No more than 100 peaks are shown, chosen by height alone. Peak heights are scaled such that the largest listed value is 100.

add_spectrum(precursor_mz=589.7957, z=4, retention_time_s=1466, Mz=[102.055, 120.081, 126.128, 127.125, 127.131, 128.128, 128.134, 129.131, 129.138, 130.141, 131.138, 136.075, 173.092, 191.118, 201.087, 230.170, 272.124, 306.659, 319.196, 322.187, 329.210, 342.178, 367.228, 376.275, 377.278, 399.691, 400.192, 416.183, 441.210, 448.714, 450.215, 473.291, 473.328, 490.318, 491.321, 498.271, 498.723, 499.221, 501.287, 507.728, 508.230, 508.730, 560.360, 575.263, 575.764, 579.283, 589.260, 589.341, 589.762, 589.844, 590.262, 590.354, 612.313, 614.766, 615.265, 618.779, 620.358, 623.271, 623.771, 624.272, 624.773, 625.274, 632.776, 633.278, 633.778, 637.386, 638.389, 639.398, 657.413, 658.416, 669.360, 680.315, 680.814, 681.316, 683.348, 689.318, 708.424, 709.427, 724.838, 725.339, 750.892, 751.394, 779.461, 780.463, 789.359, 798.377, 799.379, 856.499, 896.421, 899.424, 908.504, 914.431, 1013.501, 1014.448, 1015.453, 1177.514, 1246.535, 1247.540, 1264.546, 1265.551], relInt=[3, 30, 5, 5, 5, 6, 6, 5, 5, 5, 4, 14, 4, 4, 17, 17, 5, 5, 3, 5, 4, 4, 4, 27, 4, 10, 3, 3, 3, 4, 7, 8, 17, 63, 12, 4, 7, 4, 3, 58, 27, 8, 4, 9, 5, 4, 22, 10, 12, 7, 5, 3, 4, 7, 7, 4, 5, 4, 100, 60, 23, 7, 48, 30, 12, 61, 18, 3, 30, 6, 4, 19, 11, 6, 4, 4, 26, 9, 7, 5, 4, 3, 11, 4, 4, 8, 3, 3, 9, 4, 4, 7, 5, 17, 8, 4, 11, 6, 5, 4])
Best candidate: (tmt)-HMNADTDYSIAEAAFNK(tmt) (confidence 0.99)
Modifications: a TMT 6/10/11-plex tag on the N-terminus and a TMT 6/10/11-plex tag on K17
Error: -1.4 ppm
Backbone bonds with an ion: 16 of 16
From protein: Maltose/maltodextrin-binding periplasmic protein (malE, P0AEX9)
Peak assignments: 376.275 -> y1, 490.318 -> y2, 637.386 -> y3, 319.196 -> y3++, 708.424 -> y4, 779.461 -> y5, 908.504 -> y6, 367.228 -> b1, 498.271 -> b2, 612.313 -> b3, 306.659 -> b3++, 683.348 -> b4, 342.178 -> b4++, 798.377 -> b5, 399.691 -> b5++, 899.424 -> b6, 450.215 -> b6++, 1014.448 -> b7, 507.728 -> b7++, 1177.514 -> b8, 1264.546 -> b9, 632.776 -> b9++, 689.318 -> b10++, 724.838 -> b11++, 789.359 -> b12++, 473.291 -> y2-NH3, 620.358 -> y3-NH3, 441.210 -> b6-H2O++, 498.723 -> b7-H2O++, 1246.535 -> b9-H2O, 623.771 -> b9-H2O++, 680.315 -> b10-H2O++, 173.092 -> AE-CO internal, 201.087 -> AE internal, 272.124 -> AEA internal, 102.055 -> E immonium, 120.081 -> F immonium, 136.075 -> Y immonium, 230.170 -> cleaved tag, 126.128 -> reporter, 127.125 -> reporter, 127.131 -> reporter, 128.128 -> reporter, 128.134 -> reporter, 129.131 -> reporter, 129.138 -> reporter, 130.141 -> reporter, 131.138 -> reporter, 377.278 -> y1 M+1, 400.192 -> b5++ M+1, 491.321 -> y2 M+1, 499.221 -> b7-H2O++ M+1, 508.230 -> b7++ M+1, 508.730 -> b7++ M+2, 624.272 -> b9-H2O++ M+1, 624.773 -> b9-H2O++ M+2, 625.274 -> b9-H2O++ M+3, 633.278 -> b9++ M+1, 633.778 -> b9++ M+2, 638.389 -> y3 M+1, 639.398 -> y3 M+2, 680.814 -> b10-H2O++ M+1, 681.316 -> b10-H2O++ M+2, 709.427 -> y4 M+1, 725.339 -> b11++ M+1, 780.463 -> y5 M+1, 799.379 -> b5 M+1, 1015.453 -> b7 M+1, 1247.540 -> b9-H2O M+1, 1265.551 -> b9 M+1
Probable co-eluting peptide: (tmt)-M(ox)MATFSVVPSPK(tmt), charge 3, m/z 590.33; its peaks: 473.328 -> y2, 560.360 -> y3, 579.283 -> b3, 657.413 -> y4, 914.431 -> b6, 1013.501 -> b7

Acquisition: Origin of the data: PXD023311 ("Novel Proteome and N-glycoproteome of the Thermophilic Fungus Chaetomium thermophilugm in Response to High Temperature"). Sample origin: Thermochaetoides thermophila. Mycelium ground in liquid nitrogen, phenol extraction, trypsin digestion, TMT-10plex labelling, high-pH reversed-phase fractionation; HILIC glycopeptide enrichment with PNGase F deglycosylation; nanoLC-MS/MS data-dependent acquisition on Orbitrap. Conditions of this sample: strain: CGMCC 3.17990; material: mycelium; medium: CCM medium; time: 3 days growth; temperature: 30, 50 and 55 °C mixed in one TMT set; fraction: 15. Protease used: trypsin. Instrument: Q Exactive Plus; fragmentation: HCD.